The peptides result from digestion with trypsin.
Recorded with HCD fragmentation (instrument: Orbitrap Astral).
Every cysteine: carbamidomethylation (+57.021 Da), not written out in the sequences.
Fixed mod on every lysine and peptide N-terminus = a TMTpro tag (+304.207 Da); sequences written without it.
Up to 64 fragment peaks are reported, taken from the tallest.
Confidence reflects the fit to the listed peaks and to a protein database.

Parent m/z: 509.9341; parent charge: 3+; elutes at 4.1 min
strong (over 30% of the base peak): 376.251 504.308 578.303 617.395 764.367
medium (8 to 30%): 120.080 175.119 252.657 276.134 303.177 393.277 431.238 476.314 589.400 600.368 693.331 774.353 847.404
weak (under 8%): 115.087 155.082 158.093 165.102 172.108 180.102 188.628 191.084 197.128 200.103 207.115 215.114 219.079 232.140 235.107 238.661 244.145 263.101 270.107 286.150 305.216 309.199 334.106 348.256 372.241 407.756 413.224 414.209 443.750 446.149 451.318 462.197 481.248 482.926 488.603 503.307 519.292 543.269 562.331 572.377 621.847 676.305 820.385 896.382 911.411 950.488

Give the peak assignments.
ion	m/z
y1	175.119
y2	232.140
y3	303.177
y4	431.238
y5	578.303
y6	693.331
y7	764.367
b1	376.251
b2	504.308
b3	617.395
b6	950.488
y1-NH3	158.093
y2-NH3	215.114
y3-NH3	286.150
y4-H2O	413.224
y4-NH3	414.209
y6-NH3	676.305
y8-CH4SO	847.404
b3-NH3	600.368
a1	348.256
a2	476.314
a3	589.400
p-CH4SO³⁺	488.603
int QA-CO	172.108
int M[Oxidation]A-CO	191.084
int QA	200.103
int M[Oxidation]A	219.079
int DF-CO	235.107
int DF	263.101
int FQ	276.134
int M[Oxidation]AD	334.106
int ADFQ	462.197
immonium F	120.080
intact tag	305.216

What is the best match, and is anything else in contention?
AQLM[Oxidation]ADFQAGR - almost certain, 99%

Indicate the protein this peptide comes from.
Plectin (PLEC, Q15149), residues 3739 to 3749.

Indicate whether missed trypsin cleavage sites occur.
No missed cleavages.